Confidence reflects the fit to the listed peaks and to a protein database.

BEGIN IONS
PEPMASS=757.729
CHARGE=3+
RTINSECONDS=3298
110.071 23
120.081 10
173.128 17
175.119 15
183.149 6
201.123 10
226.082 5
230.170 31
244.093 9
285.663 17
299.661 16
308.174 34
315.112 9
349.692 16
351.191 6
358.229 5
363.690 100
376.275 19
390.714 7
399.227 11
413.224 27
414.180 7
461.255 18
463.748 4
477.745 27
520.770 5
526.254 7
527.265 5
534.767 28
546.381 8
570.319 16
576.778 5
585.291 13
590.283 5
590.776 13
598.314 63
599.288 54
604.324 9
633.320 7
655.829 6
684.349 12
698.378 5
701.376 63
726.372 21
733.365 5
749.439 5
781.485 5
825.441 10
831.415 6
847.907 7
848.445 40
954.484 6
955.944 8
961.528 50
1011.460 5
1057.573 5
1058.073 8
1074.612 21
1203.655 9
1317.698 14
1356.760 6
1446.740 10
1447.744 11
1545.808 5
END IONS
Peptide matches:
- (+229.16)-GSSHQVENEILFPGC(+57.02)VLR	high, 99%
Molecular formula: C96[13C]4H160N27[15N]O30S
Theoretical neutral mass: 2270.1680 Da
Share of listed intensity explained: 78%
Precursor neutral mass: 2270.165 Da
Stretches of unproven order: G1-S2, G14-L17
Ions assigned:
- y1+, 175.119
- y5+, 604.324
- y6+, 701.376
- y6++, 351.191
- y7+, 848.445
- y8+, 961.528
- y9+, 1074.612
- y10+, 1203.655
- y11+, 1317.698
- y12+, 1446.740
- y13+, 1545.808
- y16+++, 633.320
- b3+, 461.255
- b4+, 598.314
- b4++, 299.661
- b5+, 726.372
- b5++, 363.690
- b6+, 825.441
- b6++, 413.224
- b7+, 954.484
- b7++, 477.745
- b8++, 534.767
- b9++, 599.288
- b10++, 655.829
- y6-NH3+, 684.349
- y7-NH3+, 831.415
- b8-NH3++, 526.254
- b9-H2O++, 590.283
- b9-NH3++, 590.776
- a4+, 570.319
- a5+, 698.378
- EN-H2O internal, 226.082
- EN internal, 244.093
- PGC(+57.02) internal, 315.112
- PGC(+57.02)V internal, 414.180
- PGC(+57.02)VL internal, 527.265
- H immonium, 110.071
- F immonium, 120.081
- tag ion, 230.170
- y12+ M+1, 1447.744

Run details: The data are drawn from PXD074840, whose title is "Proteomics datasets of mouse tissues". Sample source (organism): Mus musculus. Sample details: strain: C57BL/6N; sex: male and female mixed in TMT set. The digest was prepared with trypsin. Fragment spectra were generated by HCD and measured on Orbitrap Exploris 240.